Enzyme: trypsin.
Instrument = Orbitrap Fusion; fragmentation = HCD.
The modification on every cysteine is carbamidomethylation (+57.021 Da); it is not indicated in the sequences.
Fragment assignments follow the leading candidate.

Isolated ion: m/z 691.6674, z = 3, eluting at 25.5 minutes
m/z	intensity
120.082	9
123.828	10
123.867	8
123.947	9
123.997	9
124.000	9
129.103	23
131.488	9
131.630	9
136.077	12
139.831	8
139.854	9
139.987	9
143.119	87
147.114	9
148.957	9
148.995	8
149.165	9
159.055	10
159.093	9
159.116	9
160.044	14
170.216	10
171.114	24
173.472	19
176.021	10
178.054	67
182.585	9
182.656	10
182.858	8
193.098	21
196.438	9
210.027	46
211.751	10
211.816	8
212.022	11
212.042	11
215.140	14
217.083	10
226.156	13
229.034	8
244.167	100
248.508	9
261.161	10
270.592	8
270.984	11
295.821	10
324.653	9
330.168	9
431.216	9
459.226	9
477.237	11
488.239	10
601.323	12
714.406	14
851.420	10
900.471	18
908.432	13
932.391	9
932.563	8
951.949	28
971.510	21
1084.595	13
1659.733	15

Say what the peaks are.
244.167 is y2; 143.119 is a2; 951.949 is y17^2+; 171.114 is b2; 129.103 is y1-18; 971.510 is y9; 900.471 is y8; 714.406 is y6; 226.156 is y2-18; 908.432 is y16^2+; 1084.595 is y10; 601.323 is y5; 488.239 is y4; 147.114 is y1

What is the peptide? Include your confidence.
GLSDDEDEKLAGELIEDPK, 99%

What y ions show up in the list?
y1, y2, y4, y5, y6, y8, y9, y10, y16 and y17.

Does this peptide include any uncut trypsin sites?
Number missed: 1, directly after K9.

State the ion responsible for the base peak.
The ion at m/z 244.167 is y2, corresponding to the last 2 residues (PK), charge 1+.